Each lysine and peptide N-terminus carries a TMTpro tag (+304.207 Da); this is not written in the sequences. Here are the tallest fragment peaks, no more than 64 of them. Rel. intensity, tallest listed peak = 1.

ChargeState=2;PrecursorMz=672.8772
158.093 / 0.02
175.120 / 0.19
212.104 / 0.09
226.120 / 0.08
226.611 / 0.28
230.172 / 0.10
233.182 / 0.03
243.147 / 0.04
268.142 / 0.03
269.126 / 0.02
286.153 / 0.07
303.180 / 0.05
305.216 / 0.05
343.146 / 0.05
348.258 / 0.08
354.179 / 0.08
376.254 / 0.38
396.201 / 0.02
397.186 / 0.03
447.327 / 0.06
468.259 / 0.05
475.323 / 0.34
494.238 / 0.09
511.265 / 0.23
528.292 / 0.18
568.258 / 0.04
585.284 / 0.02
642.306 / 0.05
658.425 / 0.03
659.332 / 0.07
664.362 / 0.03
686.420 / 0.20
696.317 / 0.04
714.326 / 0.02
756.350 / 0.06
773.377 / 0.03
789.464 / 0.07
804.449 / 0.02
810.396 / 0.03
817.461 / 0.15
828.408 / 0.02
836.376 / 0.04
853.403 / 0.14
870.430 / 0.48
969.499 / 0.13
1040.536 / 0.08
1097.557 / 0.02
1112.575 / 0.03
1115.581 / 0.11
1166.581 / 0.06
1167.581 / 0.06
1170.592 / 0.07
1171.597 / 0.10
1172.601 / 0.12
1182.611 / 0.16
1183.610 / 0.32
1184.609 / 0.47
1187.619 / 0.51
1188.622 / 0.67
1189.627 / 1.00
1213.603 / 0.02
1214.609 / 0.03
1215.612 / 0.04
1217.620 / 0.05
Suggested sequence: AVPNMPQQR
Confidence: 99%
Calculated monoisotopic mass: 1343.7304 Da; Mass error: +7.0 ppm; Explained intensity: 40%; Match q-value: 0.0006; Source protein: Ataxin 2 (Atxn2, F6V8M6); Protein positions: 366-374; Protein's organism: Mus musculus; Order not shown by the fragments: P6-Q7
Fragment matches: [(158.093, "y1-NH3"), (175.120, "y1"), (286.153, "y2-NH3"), (303.180, "y2"), (305.216, "intact tag"), (343.146, "internal PNM"), (348.258, "a1"), (354.179, "internal PQQ"), (376.254, "b1"), (447.327, "a2"), (475.323, "b2"), (511.265, "y4-NH3"), (528.292, "y4"), (568.258, "internal PNMPQ"), (642.306, "y5-NH3"), (658.425, "a4"), (659.332, "y5"), (664.362, "precursor-NH3++"), (686.420, "b4"), (696.317, "internal PNMPQQ"), (756.350, "y6-NH3"), (773.377, "y6"), (789.464, "a5"), (817.461, "b5"), (853.403, "y7-NH3"), (870.430, "y7"), (969.499, "y8")]

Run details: The biological source of the sample is Mus musculus. Experimental condition: run type: fraction series; material: neocortex; fraction: basic pH fraction 64. Proteins were digested with trypsin. Instrument used: Orbitrap Exploris 480. Fragmentation used: HCD.